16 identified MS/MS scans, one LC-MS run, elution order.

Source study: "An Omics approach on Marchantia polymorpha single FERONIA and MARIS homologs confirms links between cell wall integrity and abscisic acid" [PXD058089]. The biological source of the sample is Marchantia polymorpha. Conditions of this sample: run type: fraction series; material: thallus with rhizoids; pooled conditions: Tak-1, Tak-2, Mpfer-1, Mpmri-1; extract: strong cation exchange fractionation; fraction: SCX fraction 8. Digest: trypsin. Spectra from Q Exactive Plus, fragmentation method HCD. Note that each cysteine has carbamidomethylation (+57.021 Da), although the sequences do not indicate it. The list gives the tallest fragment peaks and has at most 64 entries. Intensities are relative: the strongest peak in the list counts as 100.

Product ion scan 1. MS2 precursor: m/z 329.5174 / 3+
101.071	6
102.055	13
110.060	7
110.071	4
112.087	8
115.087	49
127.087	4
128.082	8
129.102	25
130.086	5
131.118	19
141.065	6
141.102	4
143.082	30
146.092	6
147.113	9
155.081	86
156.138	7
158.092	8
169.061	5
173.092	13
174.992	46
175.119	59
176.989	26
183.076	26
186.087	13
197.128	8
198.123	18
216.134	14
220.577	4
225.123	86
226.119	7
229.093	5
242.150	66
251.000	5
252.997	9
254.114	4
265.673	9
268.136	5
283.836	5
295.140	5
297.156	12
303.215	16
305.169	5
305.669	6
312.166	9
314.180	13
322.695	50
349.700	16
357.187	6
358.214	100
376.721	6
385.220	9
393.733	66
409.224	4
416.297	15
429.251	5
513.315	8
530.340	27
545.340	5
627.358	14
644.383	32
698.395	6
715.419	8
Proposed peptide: EAAANNLKR, 99%
Theoretical neutral mass: 985.5305 Da
Fragment matches: a1 (102.06) | Imm-R-NH3 (112.09) | internal-AA-CO (115.09) | internal-AA (143.08) | y1-NH3 (158.09) | a2 (173.09) | y1 (175.12) | b2-H2O (183.08) | internal-AN (186.09) | internal-NN (229.09) | b3-H2O (254.11) | y4^2+ (265.67) | y2 (303.22) | y5-NH3^2+ (314.18) | y5^2+ (322.70) | y6-NH3^2+ (349.70) | y6^2+ (358.21) | y7-NH3^2+ (385.22) | y7^2+ (393.73) | y3 (416.30) | y8^2+ (429.25) | y4-NH3 (513.32) | y4 (530.34) | y5-NH3 (627.36) | y5 (644.38) | y6-NH3 (698.40) | y6 (715.42)

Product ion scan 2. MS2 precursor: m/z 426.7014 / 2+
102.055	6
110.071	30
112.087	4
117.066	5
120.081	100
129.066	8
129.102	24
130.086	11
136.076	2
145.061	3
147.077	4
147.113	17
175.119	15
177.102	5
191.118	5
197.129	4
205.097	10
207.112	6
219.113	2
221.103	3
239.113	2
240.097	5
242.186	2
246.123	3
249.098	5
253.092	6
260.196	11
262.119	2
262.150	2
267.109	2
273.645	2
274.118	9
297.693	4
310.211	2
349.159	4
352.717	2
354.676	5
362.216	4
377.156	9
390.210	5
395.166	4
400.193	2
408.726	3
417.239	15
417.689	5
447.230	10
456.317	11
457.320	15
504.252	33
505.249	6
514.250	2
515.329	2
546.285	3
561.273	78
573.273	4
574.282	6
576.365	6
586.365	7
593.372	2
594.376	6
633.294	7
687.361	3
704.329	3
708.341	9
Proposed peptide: GSFGGGGASR, 99%
Theoretical neutral mass: 851.3886 Da
Fragment matches: Imm-R-NH3 (112.09) | a2 (117.07) | Imm-F (120.08) | internal-GA (129.07) | b2 (145.06) | y1 (175.12) | internal-FG-CO (177.10) | internal-FG (205.10) | internal-FGG (262.12) | y2 (262.15) | b3-H2O (274.12) | y8^2+ (354.68) | y4 (390.21) | y5 (447.23) | y6 (504.25) | y7 (561.27) | y8 (708.34)

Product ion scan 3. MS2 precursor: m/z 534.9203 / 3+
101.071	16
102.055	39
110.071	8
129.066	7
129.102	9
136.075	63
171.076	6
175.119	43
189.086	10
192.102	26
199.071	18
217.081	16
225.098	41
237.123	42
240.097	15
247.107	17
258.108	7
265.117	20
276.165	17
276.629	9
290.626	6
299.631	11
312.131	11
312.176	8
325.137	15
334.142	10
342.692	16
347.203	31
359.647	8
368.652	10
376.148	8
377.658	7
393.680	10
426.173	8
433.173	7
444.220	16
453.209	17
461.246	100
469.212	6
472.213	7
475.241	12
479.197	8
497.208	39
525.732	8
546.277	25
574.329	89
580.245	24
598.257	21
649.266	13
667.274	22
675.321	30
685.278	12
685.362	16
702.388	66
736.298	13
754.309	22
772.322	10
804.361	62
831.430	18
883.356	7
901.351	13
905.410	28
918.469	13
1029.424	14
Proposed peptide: SHSGGATSSEQLNATR, 99%
Theoretical neutral mass: 1601.7394 Da
Protein match: Uncharacterized protein (AXG93_815s1620, A0A176W0C1)
Protein's organism: Marchantia polymorpha
Fragment matches: Imm-Q (101.07) | Imm-E (102.06) | Imm-H (110.07) | internal-GA (129.07) | internal-TS-H2O (171.08) | y1 (175.12) | internal-TS (189.09) | internal-SE-H2O (199.07) | internal-SE (217.08) | b2 (225.10) | internal-EQ-H2O (240.10) | internal-EQ (258.11) | y2 (276.17) | b7-H2O^2+ (290.63) | b7^2+ (299.63) | b3 (312.13) | b8-H2O^2+ (334.14) | y6-H2O^2+ (342.69) | y3 (347.20) | b9-H2O^2+ (377.66) | b5 (426.17) | y4-NH3 (444.22) | y4 (461.25) | a6 (469.21) | b6-H2O (479.20) | b6 (497.21) | y5 (574.33) | b7-H2O (580.25) | b7 (598.26) | b8-H2O (667.27) | y6-NH3 (685.36) | y6 (702.39) | b9-H2O (754.31) | b9 (772.32) | y7 (831.43) | b10-H2O (883.36) | y8 (918.47) | b11 (1029.42)

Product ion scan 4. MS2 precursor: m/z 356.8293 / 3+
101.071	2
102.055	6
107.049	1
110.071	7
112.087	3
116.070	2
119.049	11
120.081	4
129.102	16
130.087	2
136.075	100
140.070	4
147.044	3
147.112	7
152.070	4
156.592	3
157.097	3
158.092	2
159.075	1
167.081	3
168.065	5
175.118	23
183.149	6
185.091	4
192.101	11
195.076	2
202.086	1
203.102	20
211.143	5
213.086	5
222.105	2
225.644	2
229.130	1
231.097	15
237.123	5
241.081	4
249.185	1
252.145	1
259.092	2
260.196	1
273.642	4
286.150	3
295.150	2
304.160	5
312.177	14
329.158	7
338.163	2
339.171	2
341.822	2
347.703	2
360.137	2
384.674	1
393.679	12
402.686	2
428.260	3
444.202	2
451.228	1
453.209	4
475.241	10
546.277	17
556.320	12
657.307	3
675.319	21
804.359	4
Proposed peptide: YTEEAYHR, 99%
Theoretical neutral mass: 1067.4672 Da
Protein match: AB hydrolase-1 domain-containing protein (AXG93_2818s1040, A0A176VXD8)
Protein's organism: Marchantia polymorpha
Fragment matches: Imm-E (102.06) | Imm-H (110.07) | Imm-R-NH3 (112.09) | Imm-Y (136.08) | y2^2+ (156.59) | y1-NH3 (158.09) | y1 (175.12) | internal-TE-CO (203.10) | internal-TE-H2O (213.09) | internal-TE (231.10) | a2 (237.12) | internal-EE-H2O (241.08) | internal-EE (259.09) | y4^2+ (273.64) | y2-NH3 (295.15) | y2 (312.18) | y5-H2O^2+ (329.16) | y5^2+ (338.16) | internal-TEE (360.14) | y6-H2O^2+ (393.68) | y6^2+ (402.69) | y7-H2O^2+ (444.20) | y7^2+ (453.21) | y3 (475.24) | y4 (546.28) | y5-H2O (657.31) | y5 (675.32) | y6 (804.36)

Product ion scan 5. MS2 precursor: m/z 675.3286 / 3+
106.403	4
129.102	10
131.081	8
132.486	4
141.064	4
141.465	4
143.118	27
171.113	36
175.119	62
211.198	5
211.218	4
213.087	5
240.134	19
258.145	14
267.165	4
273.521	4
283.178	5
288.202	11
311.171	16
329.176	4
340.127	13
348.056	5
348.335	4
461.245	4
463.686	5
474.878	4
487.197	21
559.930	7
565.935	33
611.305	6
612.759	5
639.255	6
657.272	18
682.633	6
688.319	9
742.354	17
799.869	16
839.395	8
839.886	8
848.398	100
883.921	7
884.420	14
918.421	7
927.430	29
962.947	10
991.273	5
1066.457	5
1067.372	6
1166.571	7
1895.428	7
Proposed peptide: VASAPDSTESSPRPSPHSSK, 90%
Theoretical neutral mass: 2022.9607 Da
Fragment matches: y1-H2O (129.10) | a2 (143.12) | b2 (171.11) | internal-PD (213.09) | b3-H2O (240.13) | b3 (258.15) | b4-H2O (311.17) | b4 (329.18) | y14^2+ (742.35) | y15^2+ (799.87) | y16-H2O^2+ (839.40) | y16-NH3^2+ (839.89) | y16^2+ (848.40) | y17^2+ (883.92) | y17^2+ iso1 (884.42) | y18-H2O^2+ (918.42) | y18^2+ (927.43) | y19^2+ (962.95) | y11 (1166.57)

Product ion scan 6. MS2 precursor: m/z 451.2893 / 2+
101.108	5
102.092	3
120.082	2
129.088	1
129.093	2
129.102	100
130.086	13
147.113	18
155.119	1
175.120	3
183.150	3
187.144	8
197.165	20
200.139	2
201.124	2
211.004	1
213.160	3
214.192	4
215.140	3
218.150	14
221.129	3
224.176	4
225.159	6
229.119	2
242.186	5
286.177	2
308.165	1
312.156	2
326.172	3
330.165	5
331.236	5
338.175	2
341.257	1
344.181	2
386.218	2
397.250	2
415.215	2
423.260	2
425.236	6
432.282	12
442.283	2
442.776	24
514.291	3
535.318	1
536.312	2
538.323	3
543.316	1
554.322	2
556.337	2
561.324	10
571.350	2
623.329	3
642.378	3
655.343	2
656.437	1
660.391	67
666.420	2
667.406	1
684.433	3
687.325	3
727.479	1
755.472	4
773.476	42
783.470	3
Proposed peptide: KIVETLAK, 99%
Theoretical neutral mass: 900.5644 Da
Protein match: Uncharacterized protein (AXG93_1712s1150, A0A176VYW6)
Protein's organism: Marchantia polymorpha
Fragment matches: a1 (101.11) | y1-H2O (129.10) | y1-NH3 (130.09) | y1 (147.11) | internal-TL-CO (187.14) | y2-H2O (200.14) | y2-NH3 (201.12) | internal-IV (213.16) | a2 (214.19) | internal-TL (215.14) | y2 (218.15) | b2-H2O (224.18) | b2-NH3 (225.16) | internal-VE (229.12) | b2 (242.19) | b5^2+ (286.18) | internal-VET-H2O (312.16) | internal-ETL-H2O (326.17) | internal-VET (330.17) | y3 (331.24) | b3 (341.26) | internal-ETL (344.18) | y4 (432.28) | prec-H2O^2+ (442.28) | prec-NH3^2+ (442.78) | y5-H2O (543.32) | b5-NH3 (554.32) | y5 (561.32) | b5 (571.35) | y6-H2O (642.38) | a6 (656.44) | y6 (660.39) | b6-H2O (666.42) | b6-NH3 (667.41) | b6 (684.43) | b7 (755.47) | y7 (773.48)

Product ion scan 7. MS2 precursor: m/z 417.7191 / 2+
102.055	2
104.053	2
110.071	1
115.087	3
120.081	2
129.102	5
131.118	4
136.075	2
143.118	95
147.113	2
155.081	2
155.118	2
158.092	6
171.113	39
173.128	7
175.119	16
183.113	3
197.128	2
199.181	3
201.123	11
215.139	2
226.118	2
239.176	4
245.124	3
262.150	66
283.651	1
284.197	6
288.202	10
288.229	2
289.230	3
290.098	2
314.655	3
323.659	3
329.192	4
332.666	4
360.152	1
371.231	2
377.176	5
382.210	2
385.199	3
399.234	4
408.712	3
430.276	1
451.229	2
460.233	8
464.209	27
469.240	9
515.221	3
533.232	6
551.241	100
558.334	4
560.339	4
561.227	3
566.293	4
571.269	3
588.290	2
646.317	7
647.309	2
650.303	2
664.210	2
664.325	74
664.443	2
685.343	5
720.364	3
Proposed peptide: GLLSSDSR, 99%
Theoretical neutral mass: 833.4243 Da
Fragment matches: a2 (143.12) | y1-NH3 (158.09) | b2 (171.11) | internal-LS-CO (173.13) | y1 (175.12) | internal-LS-H2O (183.11) | internal-LS (201.12) | y2-NH3 (245.12) | y2 (262.15) | b3 (284.20) | internal-SSD (290.10) | y6-H2O^2+ (323.66) | y6^2+ (332.67) | y3-NH3 (360.15) | b4 (371.23) | y3 (377.18) | prec-H2O^2+ (408.71) | y4 (464.21) | y5-H2O (533.23) | y5 (551.24) | y6-H2O (646.32) | y6 (664.33)

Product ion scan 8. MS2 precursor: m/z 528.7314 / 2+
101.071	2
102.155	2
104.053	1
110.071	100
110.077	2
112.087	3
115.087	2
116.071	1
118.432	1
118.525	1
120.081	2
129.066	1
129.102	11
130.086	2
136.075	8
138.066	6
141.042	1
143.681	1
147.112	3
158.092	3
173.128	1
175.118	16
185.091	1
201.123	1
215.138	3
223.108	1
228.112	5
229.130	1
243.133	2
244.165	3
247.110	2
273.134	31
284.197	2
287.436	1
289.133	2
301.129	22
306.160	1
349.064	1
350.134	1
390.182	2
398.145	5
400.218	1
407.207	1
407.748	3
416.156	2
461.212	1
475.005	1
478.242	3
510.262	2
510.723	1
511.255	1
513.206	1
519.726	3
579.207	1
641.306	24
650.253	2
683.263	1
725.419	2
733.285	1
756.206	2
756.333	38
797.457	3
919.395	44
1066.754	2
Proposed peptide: HYDYATMR, 99%
Theoretical neutral mass: 1055.4495 Da
Protein match: Serine hydroxymethyltransferase (AXG93_3384s1220, A0A176WEH5)
Protein's organism: Marchantia polymorpha
Fragment matches: Imm-M (104.05) | Imm-H (110.07) | Imm-R-NH3 (112.09) | Imm-Y (136.08) | y1-NH3 (158.09) | y1 (175.12) | a2 (273.13) | y2-NH3 (289.13) | b2 (301.13) | y2 (306.16) | internal-DYA (350.13) | y3-NH3 (390.18) | b3-H2O (398.15) | y3 (407.21) | b3 (416.16) | y4-NH3 (461.21) | y4 (478.24) | prec-H2O^2+ (519.73) | y5 (641.31) | b5 (650.25) | b6-H2O (733.29) | y6 (756.33) | y7 (919.40)

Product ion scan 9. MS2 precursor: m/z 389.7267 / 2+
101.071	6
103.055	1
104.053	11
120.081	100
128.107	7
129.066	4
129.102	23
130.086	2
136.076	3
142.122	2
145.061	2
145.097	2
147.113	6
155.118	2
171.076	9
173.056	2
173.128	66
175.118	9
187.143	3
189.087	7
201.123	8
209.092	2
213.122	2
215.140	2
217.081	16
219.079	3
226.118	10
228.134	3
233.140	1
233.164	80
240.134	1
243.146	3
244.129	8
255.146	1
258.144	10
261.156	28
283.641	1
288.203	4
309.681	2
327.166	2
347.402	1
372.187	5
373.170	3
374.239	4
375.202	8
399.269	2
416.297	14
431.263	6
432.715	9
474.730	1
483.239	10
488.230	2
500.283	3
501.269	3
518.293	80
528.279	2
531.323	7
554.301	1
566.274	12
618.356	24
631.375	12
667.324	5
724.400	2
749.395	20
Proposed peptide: FISGLNK, 99%
Theoretical neutral mass: 777.4385 Da
Fragment matches: Imm-F (120.08) | y1-H2O (129.10) | y1-NH3 (130.09) | internal-SG (145.06) | y1 (147.11) | internal-LN (228.13) | a2 (233.16) | internal-ISG-H2O (240.13) | b2-H2O (243.15) | y2-NH3 (244.13) | internal-ISG (258.14) | b2 (261.16) | internal-SGLN (372.19) | y3 (374.24) | y4 (431.26) | b5-H2O (500.28) | y5-NH3 (501.27) | b5 (518.29) | y6 (631.38)
Further peaks fit a co-eluting peptide: TVTDMSDKLR (3+), giving y1 (175.12) | b2 (201.12) | y2 (288.20) | y3 (416.30) | y4 (531.32) | y5 (618.36) | y6 (749.40)

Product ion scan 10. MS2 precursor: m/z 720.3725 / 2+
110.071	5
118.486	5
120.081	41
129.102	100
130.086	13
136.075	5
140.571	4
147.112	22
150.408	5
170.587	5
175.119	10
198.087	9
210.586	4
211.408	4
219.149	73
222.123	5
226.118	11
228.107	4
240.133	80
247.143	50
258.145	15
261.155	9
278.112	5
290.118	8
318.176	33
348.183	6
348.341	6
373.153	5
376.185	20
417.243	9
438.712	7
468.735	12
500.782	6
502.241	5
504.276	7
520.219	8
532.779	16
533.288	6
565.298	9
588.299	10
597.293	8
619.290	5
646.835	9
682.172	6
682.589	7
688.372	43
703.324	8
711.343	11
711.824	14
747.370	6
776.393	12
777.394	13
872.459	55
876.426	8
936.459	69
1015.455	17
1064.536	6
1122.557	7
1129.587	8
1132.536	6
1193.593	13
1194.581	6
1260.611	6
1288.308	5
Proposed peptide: FVEKPQM[Oxidation]FVGNK, 99%
Theoretical neutral mass: 1438.7279 Da
Protein match: mannose-1-phosphate guanylyltransferase (AXG93_4893s1040, A0A176WHS8)
Protein's organism: Marchantia polymorpha
Fragment matches: Imm-F (120.08) | y1-H2O (129.10) | y1-NH3 (130.09) | y1 (147.11) | a2 (219.15) | internal-PQ (226.12) | internal-EK-H2O (240.13) | b2 (247.14) | internal-EK (258.15) | y2 (261.16) | y3 (318.18) | internal-PQM[Oxidation] (373.15) | b3 (376.19) | y4 (417.24) | b7^2+ (438.71) | y8^2+ (468.74) | y9-CH4SO^2+ (500.78) | b4 (504.28) | internal-PQM[Oxidation]F (520.22) | y9^2+ (532.78) | y10-CH4SO^2+ (565.30) | y10-H2O^2+ (588.30) | y10^2+ (597.29) | internal-PQM[Oxidation]FV (619.29) | y11^2+ (646.84) | prec-CH4SO^2+ (688.37) | y6 (711.34) | y8-CH4SO (872.46) | b7 (876.43) | y8 (936.46) | b9 (1122.56) | y10 (1193.59)

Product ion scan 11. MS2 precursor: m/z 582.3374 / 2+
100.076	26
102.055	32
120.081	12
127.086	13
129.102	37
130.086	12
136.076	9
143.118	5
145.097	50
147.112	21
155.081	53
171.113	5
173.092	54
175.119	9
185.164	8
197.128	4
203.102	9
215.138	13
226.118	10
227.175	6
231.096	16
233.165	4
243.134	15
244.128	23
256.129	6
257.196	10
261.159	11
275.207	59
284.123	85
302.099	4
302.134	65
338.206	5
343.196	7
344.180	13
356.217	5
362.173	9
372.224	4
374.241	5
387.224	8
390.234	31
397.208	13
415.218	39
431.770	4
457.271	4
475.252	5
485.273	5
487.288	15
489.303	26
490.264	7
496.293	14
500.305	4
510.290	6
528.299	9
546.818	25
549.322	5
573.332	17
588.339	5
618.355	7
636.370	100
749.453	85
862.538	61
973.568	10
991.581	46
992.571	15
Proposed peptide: ATELIFVDKK, 99%
Theoretical neutral mass: 1162.6598 Da
Protein match: Uncharacterized protein (AXG93_399s1250, A0A176WL04)
Protein's organism: Marchantia polymorpha
Fragment matches: Imm-E (102.06) | Imm-F (120.08) | y1-H2O (129.10) | y1-NH3 (130.09) | a2 (145.10) | y1 (147.11) | b2-H2O (155.08) | b2 (173.09) | internal-TE-CO (203.10) | internal-EL-CO (215.14) | internal-LI (227.18) | internal-TE (231.10) | internal-IF-CO (233.17) | internal-EL (243.13) | internal-DK (244.13) | y2-H2O (257.20) | internal-IF (261.16) | y2 (275.21) | b3-H2O (284.12) | b3 (302.13) | internal-ELI-H2O (338.21) | internal-VDK (343.20) | internal-TEL (344.18) | internal-ELI (356.22) | internal-FVD (362.17) | y3-H2O (372.22) | internal-LIF (374.24) | a4 (387.22) | y3 (390.23) | b4-H2O (397.21) | b4 (415.22) | y7^2+ (431.77) | internal-IFVD (475.25) | y8-H2O^2+ (487.29) | y4 (489.30) | internal-FVDK (490.26) | y8^2+ (496.29) | a5 (500.31) | b5-H2O (510.29) | b5 (528.30) | y9^2+ (546.82) | prec-H2O^2+ (573.33) | y5-H2O (618.36) | y5 (636.37) | y6 (749.45) | y7 (862.54) | y8-H2O (973.57) | y8 (991.58)

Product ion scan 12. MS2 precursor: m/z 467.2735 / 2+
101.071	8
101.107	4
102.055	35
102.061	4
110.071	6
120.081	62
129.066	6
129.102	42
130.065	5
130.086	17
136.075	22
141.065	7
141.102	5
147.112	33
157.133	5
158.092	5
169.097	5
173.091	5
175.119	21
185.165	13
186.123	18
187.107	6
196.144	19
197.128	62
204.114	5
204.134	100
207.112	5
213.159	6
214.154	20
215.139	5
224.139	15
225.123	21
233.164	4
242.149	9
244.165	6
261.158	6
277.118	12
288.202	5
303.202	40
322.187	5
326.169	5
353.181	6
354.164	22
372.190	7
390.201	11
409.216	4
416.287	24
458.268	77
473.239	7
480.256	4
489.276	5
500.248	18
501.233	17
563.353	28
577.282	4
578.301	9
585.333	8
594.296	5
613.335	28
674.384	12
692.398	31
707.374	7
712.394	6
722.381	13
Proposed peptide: QLEFLVGK, 99%
Theoretical neutral mass: 932.5331 Da
Fragment matches: a1 (101.07) | Imm-K (101.11) | Imm-E (102.06) | Imm-F (120.08) | y1-H2O (129.10) | y1-NH3 (130.09) | y1 (147.11) | internal-LV-CO (185.17) | y2-H2O (186.12) | y2-NH3 (187.11) | y2 (204.13) | internal-LV (213.16) | a2 (214.15) | b2-H2O (224.14) | b2-NH3 (225.12) | internal-FL-CO (233.16) | b2 (242.15) | internal-FL (261.16) | internal-EF (277.12) | y3 (303.20) | b3-H2O (353.18) | b3-NH3 (354.16) | internal-LEF-H2O (372.19) | internal-LEF (390.20) | y4 (416.29) | prec-H2O^2+ (458.27) | b4-H2O (500.25) | b4-NH3 (501.23) | y5 (563.35) | b5-H2O (613.34) | y6-H2O (674.38) | y6 (692.40) | b6-H2O (712.39)

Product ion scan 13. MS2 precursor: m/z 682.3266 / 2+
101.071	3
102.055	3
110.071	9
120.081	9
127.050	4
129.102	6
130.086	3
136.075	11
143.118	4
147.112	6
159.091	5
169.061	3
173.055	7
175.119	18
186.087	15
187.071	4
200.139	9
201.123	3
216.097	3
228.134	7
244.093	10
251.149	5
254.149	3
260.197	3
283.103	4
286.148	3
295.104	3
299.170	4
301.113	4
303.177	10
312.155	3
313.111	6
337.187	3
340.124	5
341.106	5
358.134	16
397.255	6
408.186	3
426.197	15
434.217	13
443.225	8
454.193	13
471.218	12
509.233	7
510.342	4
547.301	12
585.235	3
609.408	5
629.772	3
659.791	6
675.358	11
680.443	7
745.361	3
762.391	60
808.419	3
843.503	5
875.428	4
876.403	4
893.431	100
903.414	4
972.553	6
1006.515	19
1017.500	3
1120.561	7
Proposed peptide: GDANIMSQLMQR, 99%
Theoretical neutral mass: 1362.6384 Da
Protein match: DNA damage-inducible protein 1 (AXG93_3825s1150, A0A176WA46)
Protein's organism: Marchantia polymorpha
Fragment matches: Imm-Q (101.07) | b2 (173.06) | y1 (175.12) | internal-AN (186.09) | internal-DA (187.07) | internal-NI-CO (200.14) | a3 (216.10) | internal-NI (228.13) | b3 (244.09) | y2-NH3 (286.15) | internal-ANI (299.17) | internal-DAN (301.11) | y2 (303.18) | b4-H2O (340.12) | b4-NH3 (341.11) | b4 (358.13) | y3 (434.22) | a5 (443.23) | b5-NH3 (454.19) | b5 (471.22) | y4 (547.30) | b6-NH3 (585.24) | y5 (675.36) | y6-NH3 (745.36) | y6 (762.39) | y7-H2O (875.43) | y7-NH3 (876.40) | y7 (893.43) | y8 (1006.52) | y9 (1120.56)

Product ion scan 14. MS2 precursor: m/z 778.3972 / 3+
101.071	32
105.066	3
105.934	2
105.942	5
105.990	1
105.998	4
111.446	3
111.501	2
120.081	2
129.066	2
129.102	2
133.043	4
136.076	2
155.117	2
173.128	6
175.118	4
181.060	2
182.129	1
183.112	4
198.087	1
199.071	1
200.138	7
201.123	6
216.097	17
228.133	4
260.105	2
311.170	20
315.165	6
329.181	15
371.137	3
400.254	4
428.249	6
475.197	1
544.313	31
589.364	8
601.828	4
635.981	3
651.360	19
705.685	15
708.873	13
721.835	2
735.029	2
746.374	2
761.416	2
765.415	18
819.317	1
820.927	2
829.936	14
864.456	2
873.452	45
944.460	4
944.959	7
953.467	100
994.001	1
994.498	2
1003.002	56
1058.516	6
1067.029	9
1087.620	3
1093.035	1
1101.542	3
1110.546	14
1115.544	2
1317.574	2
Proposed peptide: ISQVCSELDVDGLRGDIVTTR, 99%
Theoretical neutral mass: 2332.1693 Da
Protein match: Mg-protoporphyrin IX chelatase (AXG93_698s1030, A0A176VEP4)
Protein's organism: Marchantia polymorpha
Fragment matches: Imm-Q (101.07) | Imm-C(cam) (133.04) | a2 (173.13) | y1 (175.12) | b2-H2O (183.11) | internal-SQ-H2O (198.09) | internal-QV-CO (200.14) | b2 (201.12) | internal-SQ (216.10) | internal-QV (228.13) | internal-VC (260.11) | b3-H2O (311.17) | internal-SQV (315.17) | b3 (329.18) | a4 (400.25) | b4 (428.25) | internal-SQVC (475.20) | y10^2+ (544.31) | y5 (589.36) | y11^2+ (601.83) | y12^2+ (651.36) | y13^2+ (708.87) | y7 (761.42) | y14^2+ (765.42) | y15-H2O^2+ (820.93) | y15^2+ (829.94) | y16^2+ (873.45) | y17-H2O^2+ (944.46) | y17-NH3^2+ (944.96) | y17^2+ (953.47) | y18-H2O^2+ (994.00) | y18-H2O^2+ iso1 (994.50) | y18^2+ (1003.00) | y19-NH3^2+ (1058.52) | y19^2+ (1067.03) | y10 (1087.62) | y20-H2O^2+ (1101.54) | y20^2+ (1110.55)

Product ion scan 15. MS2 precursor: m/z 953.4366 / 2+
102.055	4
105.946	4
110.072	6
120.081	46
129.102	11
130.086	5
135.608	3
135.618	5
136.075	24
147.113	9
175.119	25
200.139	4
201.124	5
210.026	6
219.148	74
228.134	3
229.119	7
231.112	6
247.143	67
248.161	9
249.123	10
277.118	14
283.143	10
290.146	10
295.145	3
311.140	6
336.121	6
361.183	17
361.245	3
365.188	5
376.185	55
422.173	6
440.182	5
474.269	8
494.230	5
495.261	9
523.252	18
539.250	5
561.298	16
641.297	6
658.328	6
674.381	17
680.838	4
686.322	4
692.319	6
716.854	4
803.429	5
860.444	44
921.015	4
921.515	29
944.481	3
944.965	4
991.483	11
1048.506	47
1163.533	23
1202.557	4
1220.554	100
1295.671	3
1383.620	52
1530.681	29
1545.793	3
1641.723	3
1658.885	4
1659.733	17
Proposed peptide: FVEFYGDGMGELSLADR, 99%
Theoretical neutral mass: 1904.8615 Da
Protein match: aconitate hydratase (AXG93_1409s1050, A0A176WHX0)
Protein's organism: Marchantia polymorpha
Fragment matches: Imm-E (102.06) | Imm-F (120.08) | Imm-Y (136.08) | y1 (175.12) | internal-LS (201.12) | a2 (219.15) | internal-VE (229.12) | b2 (247.14) | internal-EF-CO (249.12) | internal-EF (277.12) | internal-FY-CO (283.14) | y2 (290.15) | internal-FY (311.14) | internal-YGD (336.12) | y3 (361.18) | b3 (376.19) | internal-EFY-H2O (422.17) | internal-EFY (440.18) | y4 (474.27) | a4 (495.26) | b4 (523.25) | internal-VEFY (539.25) | y5 (561.30) | y6 (674.38) | b5 (686.32) | y13^2+ (692.32) | y7 (803.43) | y8 (860.44) | y9 (991.48) | y10 (1048.51) | y11 (1163.53) | y12-H2O (1202.56) | y12 (1220.55) | y13 (1383.62) | y14 (1530.68) | y15-H2O (1641.72) | y15 (1659.73)

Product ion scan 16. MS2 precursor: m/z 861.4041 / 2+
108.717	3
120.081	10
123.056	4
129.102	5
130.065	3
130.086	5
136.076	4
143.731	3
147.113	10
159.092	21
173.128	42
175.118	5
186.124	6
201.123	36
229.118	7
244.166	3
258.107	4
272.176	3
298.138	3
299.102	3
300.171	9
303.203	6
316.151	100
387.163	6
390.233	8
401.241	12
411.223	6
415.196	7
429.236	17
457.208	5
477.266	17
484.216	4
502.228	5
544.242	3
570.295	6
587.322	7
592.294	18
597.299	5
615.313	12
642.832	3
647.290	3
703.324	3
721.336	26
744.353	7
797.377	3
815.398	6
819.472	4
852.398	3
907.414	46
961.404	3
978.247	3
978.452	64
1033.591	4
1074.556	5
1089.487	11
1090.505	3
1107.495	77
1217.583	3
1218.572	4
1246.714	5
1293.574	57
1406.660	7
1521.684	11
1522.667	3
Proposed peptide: SLDLWEAWEDSSGVK, 99%
Theoretical neutral mass: 1720.7944 Da
Fragment matches: y1-H2O (129.10) | y1-NH3 (130.09) | y1 (147.11) | Imm-W (159.09) | a2 (173.13) | b2 (201.12) | internal-LD (229.12) | internal-LW-CO (272.18) | b3-H2O (298.14) | internal-LW (300.17) | y3 (303.20) | b3 (316.15) | internal-WEA (387.16) | y4 (390.23) | a4 (401.24) | b4-H2O (411.22) | internal-DLW (415.20) | b4 (429.24) | y5 (477.27) | internal-DLWE (544.24) | a5 (587.32) | y6 (592.29) | b5-H2O (597.30) | b5 (615.31) | y11^2+ (647.29) | y7-H2O (703.32) | y7 (721.34) | b6 (744.35) | b7-H2O (797.38) | b7 (815.40) | prec-H2O^2+ (852.40) | y8 (907.41) | y9 (978.45) | y10-H2O (1089.49) | y10 (1107.50) | y11 (1293.57) | y12 (1406.66) | y13 (1521.68)